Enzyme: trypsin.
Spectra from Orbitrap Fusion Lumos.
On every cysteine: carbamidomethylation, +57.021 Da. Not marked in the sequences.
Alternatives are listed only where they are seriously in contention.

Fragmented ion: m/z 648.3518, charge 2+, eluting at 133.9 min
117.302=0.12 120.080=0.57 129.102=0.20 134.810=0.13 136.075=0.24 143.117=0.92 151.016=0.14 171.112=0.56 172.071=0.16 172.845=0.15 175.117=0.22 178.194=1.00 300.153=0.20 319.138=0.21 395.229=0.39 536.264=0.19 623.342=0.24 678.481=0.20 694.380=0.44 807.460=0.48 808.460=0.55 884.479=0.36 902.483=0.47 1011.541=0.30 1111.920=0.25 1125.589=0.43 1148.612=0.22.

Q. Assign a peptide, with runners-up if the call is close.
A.
1. AVNGFLADLFTK, firm, 99%

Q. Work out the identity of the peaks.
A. [(120.080, "F immonium"), (129.102, "y1-H2O"), (143.117, "a2"), (171.112, "b2"), (172.071, "internal-NG"), (300.153, "internal-LAD"), (319.138, "internal-NGF"), (395.229, "y3"), (623.342, "y5"), (694.380, "y6"), (807.460, "y7"), (1011.541, "y9"), (1125.589, "y10")]

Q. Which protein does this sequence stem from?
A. GATOR1 complex protein DEPDC5 (DEPDC5, O75140), residues 195 to 206.

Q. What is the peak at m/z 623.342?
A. For m/z 623.342, the assignment is y5: the last 5 residues (DLFTK), charge 1+.

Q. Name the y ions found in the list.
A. y3, y5, y6, y7, y9 and y10.